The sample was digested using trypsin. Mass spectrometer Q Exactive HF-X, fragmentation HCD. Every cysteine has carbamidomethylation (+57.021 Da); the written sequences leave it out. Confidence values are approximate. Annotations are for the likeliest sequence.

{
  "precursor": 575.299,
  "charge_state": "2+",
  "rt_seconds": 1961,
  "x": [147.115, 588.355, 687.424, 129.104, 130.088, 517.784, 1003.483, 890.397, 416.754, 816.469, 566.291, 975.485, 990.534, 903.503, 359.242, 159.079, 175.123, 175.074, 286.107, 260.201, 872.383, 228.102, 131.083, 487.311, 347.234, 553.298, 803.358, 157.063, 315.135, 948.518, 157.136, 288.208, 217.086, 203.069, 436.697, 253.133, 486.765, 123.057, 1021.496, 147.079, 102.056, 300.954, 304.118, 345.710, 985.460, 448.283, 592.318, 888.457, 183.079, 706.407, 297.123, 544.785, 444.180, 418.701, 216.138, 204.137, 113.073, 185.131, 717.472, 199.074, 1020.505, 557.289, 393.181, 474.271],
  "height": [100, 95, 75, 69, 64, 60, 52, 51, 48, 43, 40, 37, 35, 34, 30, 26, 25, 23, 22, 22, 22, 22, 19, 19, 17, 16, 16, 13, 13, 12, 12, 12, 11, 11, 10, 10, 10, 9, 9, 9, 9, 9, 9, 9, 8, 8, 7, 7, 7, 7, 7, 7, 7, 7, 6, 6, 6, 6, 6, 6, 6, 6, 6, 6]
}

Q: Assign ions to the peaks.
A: y1 147.115 | y2 260.201 | y3 347.234 | y4 448.283 | y6 717.472 | y6++ 359.242 | y7++ 416.754 | y8++ 474.271 | y9++ 517.784 | b2 203.069 | b7 803.358 | b8 890.397 | b9 1003.483 | y1-H2O 129.104 | y1-NH3 130.088 | b7-H2O++ 393.181 | b8-H2O 872.383 | b8-H2O++ 436.697 | a2 175.074 | a9 975.485 | precursor-H2O++ 566.291

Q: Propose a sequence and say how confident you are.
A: DSDDRLTSLK [99%]